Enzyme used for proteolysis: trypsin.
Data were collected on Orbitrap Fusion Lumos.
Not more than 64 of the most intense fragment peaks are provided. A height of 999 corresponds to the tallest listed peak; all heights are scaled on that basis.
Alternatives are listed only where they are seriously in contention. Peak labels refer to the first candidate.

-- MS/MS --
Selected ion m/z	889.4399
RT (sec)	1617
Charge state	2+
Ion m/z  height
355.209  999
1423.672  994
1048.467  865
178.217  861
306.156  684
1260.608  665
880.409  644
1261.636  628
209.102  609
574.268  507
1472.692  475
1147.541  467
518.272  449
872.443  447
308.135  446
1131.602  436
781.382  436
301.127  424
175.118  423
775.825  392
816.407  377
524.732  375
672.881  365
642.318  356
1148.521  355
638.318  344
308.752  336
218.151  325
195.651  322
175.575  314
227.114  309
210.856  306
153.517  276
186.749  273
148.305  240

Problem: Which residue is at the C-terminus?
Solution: Lysine [K].

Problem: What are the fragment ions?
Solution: 218.151 = y2 | 355.209 = y3 | 518.272 = y4 | 306.156 = b3 | 642.318 = b6 | 1048.467 = b9 | 524.732 = b9²⁺ | 1147.541 = b10 | 574.268 = b10²⁺ | 1260.608 = b11 | 1423.672 = b12

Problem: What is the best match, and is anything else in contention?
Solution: PAHAQHYQDVLYHAK
Chance of being right: 99%
Runners-up: none in contention

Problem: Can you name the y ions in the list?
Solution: y2, y3 and y4.